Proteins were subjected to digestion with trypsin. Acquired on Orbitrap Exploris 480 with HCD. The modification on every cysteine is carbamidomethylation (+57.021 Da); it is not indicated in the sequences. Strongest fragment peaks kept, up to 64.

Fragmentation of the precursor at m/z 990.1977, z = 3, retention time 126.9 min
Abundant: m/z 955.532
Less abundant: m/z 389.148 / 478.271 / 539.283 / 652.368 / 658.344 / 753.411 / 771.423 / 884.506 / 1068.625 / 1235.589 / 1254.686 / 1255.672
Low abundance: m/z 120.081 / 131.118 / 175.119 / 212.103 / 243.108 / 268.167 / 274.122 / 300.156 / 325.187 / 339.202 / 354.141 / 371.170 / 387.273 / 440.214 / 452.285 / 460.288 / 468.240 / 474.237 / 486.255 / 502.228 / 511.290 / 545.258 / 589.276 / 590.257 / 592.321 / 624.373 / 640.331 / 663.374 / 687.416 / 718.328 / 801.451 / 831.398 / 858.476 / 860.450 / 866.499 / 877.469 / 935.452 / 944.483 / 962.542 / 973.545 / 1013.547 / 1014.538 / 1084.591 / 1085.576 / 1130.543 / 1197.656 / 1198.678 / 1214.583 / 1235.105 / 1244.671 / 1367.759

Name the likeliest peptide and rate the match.
LTAAETALIEAFNQQIGELPGNGAVTALR 99%

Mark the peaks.
immonium F 120.081
y1 175.119
internal NQ 243.108
b3-H2O 268.167
internal IGE 300.156
b4-H2O 339.202
internal NQQ 371.170
y4 460.288
b5-H2O 468.240
y10 2+ 478.271
b5 486.255
b7-H2O 640.331
b7 658.344
y7 687.416
b8-H2O 753.411
b8 771.423
y8 801.451
y9 858.476
y17-H2O 2+ 860.450
b9-H2O 866.499
b9 884.506
y10 955.532
b10 1013.547
y11 1068.625
b11 1084.591
y12 1197.656
y13 1254.686
y14 1367.759

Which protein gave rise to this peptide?
Iron-sulfur cluster assembly protein (sufD, Q1MG56, Rhizobium johnstonii), residues 27 to 55; the same sequence is also encoded elsewhere (other genes: 7).

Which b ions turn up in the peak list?
b5, b7, b8, b9, b10 and b11.

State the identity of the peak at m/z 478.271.
What appears at m/z 478.271 is y10 2+, namely the last 10 residues (PGNGAVTALR), charge 2+.